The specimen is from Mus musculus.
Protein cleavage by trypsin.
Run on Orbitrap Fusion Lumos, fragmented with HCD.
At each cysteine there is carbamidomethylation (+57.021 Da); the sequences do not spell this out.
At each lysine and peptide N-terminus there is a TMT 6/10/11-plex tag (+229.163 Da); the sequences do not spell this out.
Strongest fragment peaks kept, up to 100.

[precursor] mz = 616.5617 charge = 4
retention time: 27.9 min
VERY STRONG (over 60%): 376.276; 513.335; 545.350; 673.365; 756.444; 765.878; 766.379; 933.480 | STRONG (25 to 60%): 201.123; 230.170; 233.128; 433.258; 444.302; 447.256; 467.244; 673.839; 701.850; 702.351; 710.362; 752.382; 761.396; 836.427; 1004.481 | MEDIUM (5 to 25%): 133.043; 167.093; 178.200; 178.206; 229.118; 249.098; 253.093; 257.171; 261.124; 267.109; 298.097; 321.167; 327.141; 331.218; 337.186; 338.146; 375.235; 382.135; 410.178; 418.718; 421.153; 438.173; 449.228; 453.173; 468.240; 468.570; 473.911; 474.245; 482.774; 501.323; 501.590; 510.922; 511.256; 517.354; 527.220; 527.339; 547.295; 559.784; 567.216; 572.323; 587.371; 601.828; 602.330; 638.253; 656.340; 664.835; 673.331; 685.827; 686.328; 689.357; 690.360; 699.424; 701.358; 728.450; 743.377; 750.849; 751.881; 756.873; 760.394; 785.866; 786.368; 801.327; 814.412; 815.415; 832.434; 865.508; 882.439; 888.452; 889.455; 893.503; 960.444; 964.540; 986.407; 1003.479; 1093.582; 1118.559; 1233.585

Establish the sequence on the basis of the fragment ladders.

The 4+ precursor ion, m/z 616.5617, has neutral mass 2462.218 Da.

Here is the y series, read from the C-terminus and starting from water plus a proton (19.018):
y1 376.276: +357.258 = K(+229.16)
y2 513.335: +137.059 = H
y3 673.365: +160.030 = C(+57.02)
y4 836.427: +163.062 = Y
y5 933.480: +97.053 = P
y7 1118.559: +185.079 = maybe A + N, or G + Q; order not shown
y8 1233.585: +115.026 = D
What is left from the last y ion to MH+: 1229.64 = a stretch that the mass alone does not identify

b series, N-terminal residue first, counted from a proton (1.007):
b1 331.218: +330.211 = T with the terminal +229.16
b2 444.302: +113.084 = L/I
b3 545.350: +101.048 = T
b5 699.424: +154.074 = maybe G + P; order not shown
b6 756.444: +57.020 = G
b7 893.503: +137.059 = H
b8 964.540: +71.037 = A
b9 1093.582: +129.042 = E

b 1093.582 plus y 1233.585 differs from the neutral mass plus two protons by 137.07 = H

Together the steps give TLT<gap 154.074>GHAEHD<gap 185.079>PYCHK, with each open stretch written as its mass. L is written for L/I.

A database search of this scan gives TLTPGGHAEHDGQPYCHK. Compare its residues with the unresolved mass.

The gap of 154.074 is PG, calculated 154.074.
The gap of 185.079 is GQ, calculated 185.080.
Total: 2462.217 Da calculated, 2462.218 Da from the precursor.

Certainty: 0.99
Fragment annotation: 133.043 = immonium C(cam), 230.170 = tag ion, 233.128 = PY-CO internal, 249.098 = EH-H2O internal, 253.093 = HD internal, 257.171 = y2++, 261.124 = PY internal, 267.109 = EH internal, 298.097 = CH internal, 331.218 = b1, 337.186 = y3++, 338.146 = HAE internal, 376.276 = y1, 382.135 = EHD internal, 418.718 = y4++, 421.153 = PYC internal, 438.173 = HDGQ internal, 444.302 = b2, 447.256 = b7++, 449.228 = b11+++, 453.173 = AEHD internal, 467.244 = y5++, 468.240 = b12+++, 468.570 = b12+++ isotope, 482.774 = b8++, 510.922 = b13+++, 511.256 = b13+++ isotope, 513.335 = y2, 517.354 = a3, 527.339 = b3-H2O, 545.350 = b3, 547.295 = b9++, 559.784 = y7++, 656.340 = y3-NH3, 673.365 = y3, 685.827 = y9++, 686.328 = y9++ isotope, 699.424 = b5, 701.850 = b12++, 702.351 = b12++ isotope, 728.450 = a6, 756.444 = b6, 756.873 = b13-H2O++, 765.878 = b13++, 766.379 = b13++ isotope, 785.866 = y11++, 786.368 = y11++ isotope, 814.412 = b14++, 836.427 = y4, 865.508 = a7, 893.503 = b7, 933.480 = y5, 964.540 = b8, 1093.582 = b9, 1118.559 = y7, 1233.585 = y8